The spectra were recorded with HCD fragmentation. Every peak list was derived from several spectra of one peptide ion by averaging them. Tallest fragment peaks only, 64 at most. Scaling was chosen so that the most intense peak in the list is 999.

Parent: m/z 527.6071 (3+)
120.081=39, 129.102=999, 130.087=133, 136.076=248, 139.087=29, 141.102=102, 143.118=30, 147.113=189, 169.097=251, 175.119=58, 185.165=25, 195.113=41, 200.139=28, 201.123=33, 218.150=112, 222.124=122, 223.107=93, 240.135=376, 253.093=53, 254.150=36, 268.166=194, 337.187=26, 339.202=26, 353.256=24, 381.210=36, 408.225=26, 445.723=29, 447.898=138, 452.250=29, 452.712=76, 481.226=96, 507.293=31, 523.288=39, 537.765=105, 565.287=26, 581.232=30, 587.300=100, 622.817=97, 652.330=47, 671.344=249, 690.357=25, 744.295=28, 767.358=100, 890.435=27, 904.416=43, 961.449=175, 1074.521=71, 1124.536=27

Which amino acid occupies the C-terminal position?
K (lysine).

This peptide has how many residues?
15 residues long.

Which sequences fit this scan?
E[Glu->pyro-Glu]KPAVLGHDEAAYAK
Est. probability: 0.99

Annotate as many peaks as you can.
{"129.10": "y_1-H2O", "130.09": "y_1-NH3", "136.08": "imm(Y)", "147.11": "y_1", "169.10": "b_3++", "200.14": "y_2-H2O", "201.12": "y_2-NH3", "218.15": "y_2", "222.12": "b_2-H2O", "223.11": "b_2-NH3", "240.14": "b_2", "253.09": "int HD", "254.15": "b_5++", "268.17": "int PAV", "337.19": "b_3", "339.20": "b_7++", "381.21": "y_3", "408.23": "b_4", "447.90": "y_13+++", "452.25": "y_4", "452.71": "y_8++", "481.23": "y_9++", "507.29": "b_5", "523.29": "y_5", "537.77": "y_10++", "565.29": "b_11++", "587.30": "y_11++", "622.82": "y_12++", "652.33": "y_6", "671.34": "y_13++", "767.36": "y_7", "904.42": "y_8", "1074.52": "y_10"}